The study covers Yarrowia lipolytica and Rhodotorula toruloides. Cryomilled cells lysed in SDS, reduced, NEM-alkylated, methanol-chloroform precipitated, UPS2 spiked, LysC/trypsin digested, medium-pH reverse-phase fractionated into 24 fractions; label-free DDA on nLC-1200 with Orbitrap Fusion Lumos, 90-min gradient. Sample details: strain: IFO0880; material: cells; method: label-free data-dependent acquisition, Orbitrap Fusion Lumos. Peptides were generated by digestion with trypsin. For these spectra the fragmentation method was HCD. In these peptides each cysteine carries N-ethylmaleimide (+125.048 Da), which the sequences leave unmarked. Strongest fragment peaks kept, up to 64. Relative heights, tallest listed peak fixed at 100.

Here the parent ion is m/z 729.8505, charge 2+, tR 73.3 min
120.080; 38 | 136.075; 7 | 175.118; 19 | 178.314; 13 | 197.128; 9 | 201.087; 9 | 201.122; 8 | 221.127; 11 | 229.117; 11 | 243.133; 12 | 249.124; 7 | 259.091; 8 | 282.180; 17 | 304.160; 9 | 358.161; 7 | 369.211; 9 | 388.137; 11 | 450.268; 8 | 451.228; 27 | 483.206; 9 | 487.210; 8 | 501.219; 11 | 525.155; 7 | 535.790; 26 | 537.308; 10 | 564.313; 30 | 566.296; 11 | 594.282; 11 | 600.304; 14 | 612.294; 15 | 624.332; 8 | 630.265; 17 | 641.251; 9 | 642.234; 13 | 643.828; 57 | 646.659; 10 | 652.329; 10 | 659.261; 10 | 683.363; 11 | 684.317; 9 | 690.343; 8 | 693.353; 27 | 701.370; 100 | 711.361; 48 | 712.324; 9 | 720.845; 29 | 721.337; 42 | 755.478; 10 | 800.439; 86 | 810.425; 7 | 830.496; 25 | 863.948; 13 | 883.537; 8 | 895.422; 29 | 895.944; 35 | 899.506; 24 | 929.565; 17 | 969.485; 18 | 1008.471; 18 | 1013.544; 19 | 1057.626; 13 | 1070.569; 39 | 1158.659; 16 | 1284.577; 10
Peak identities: 175.118 = y1+; 304.160 = y2+; 451.228 = y3+; 564.313 = y4+; 701.370 = y5+; 800.439 = y6+; 899.506 = y7+; 1013.544 = y8+; 1070.569 = y9+; 535.790 = y9++; 600.304 = y10++; 643.828 = y11++; 659.261 = b7+; 1008.471 = b10+; 1284.577 = b12+; 683.363 = y5-H2O+; 641.251 = b7-H2O+; 642.234 = b7-NH3+; 720.845 = prec-H2O++; 721.337 = prec-NH3++; 120.080 = imm F
Sequence: GDSEGNVVHLFER, probability 99%
PTMs: none; Chemical formula: C62H95N19O22; Neutral mass: 1457.686 Da; Termini: one end was not made by the enzyme